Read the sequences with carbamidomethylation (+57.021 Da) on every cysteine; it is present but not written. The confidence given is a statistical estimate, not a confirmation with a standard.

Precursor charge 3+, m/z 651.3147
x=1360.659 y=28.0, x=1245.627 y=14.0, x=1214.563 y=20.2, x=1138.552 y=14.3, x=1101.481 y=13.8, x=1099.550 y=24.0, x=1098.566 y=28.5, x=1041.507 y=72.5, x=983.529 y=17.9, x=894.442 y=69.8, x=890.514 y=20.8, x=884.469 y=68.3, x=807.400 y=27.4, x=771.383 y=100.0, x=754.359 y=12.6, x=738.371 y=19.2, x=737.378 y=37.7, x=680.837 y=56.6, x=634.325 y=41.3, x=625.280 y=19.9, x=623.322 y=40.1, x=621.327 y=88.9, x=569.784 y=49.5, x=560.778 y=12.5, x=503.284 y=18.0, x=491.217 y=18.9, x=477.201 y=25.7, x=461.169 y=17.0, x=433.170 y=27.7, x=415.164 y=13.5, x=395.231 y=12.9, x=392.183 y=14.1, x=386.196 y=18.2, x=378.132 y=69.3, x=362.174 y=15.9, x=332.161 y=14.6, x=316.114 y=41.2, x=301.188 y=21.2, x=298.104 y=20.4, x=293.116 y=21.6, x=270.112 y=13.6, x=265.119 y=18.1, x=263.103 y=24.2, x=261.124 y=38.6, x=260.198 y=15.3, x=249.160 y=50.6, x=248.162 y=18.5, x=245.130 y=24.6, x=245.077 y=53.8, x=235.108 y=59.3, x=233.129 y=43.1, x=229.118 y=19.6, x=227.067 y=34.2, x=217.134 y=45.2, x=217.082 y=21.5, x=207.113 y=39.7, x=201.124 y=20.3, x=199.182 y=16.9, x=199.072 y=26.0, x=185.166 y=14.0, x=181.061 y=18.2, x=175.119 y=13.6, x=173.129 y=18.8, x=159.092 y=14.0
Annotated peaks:
m/z 217.082: a2
m/z 227.067: b2-H2O
m/z 245.077: b2
m/z 260.198: y2
m/z 298.104: b3-H2O
m/z 316.114: b3
m/z 362.174: internal FDV
m/z 378.132: internal DFD
m/z 386.196: y6 2+
m/z 392.183: internal YID
m/z 461.169: b4-H2O
m/z 477.201: internal DFDV
m/z 491.217: internal IDFD
m/z 503.284: y4
m/z 623.322: y10 2+
m/z 634.325: y5
m/z 680.837: y11 2+
m/z 737.378: y12 2+
m/z 754.359: y6-NH3
m/z 771.383: y6
m/z 884.469: y7
m/z 983.529: y8
m/z 1098.566: y9
m/z 1245.627: y10
m/z 1360.659: y11
Match: EDAYIDFDVIHMDQLK
Match confidence: 0.90
Modifications: none; Theoretical neutral mass: 1950.9033 Da; Error: +9.7 ppm; Bonds covered: 12 of 15; Measured neutral mass: 1950.922 Da
Probable second peptide in the scan: YPFSWPEFTK, 2+, precursor 651.32. Ions: y2 248.162, b2 261.124, y3 395.231, y5 621.327, y7 894.442, y8 1041.507

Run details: Enzyme used for proteolysis: trypsin. The technique used to fragment the peptides was HCD.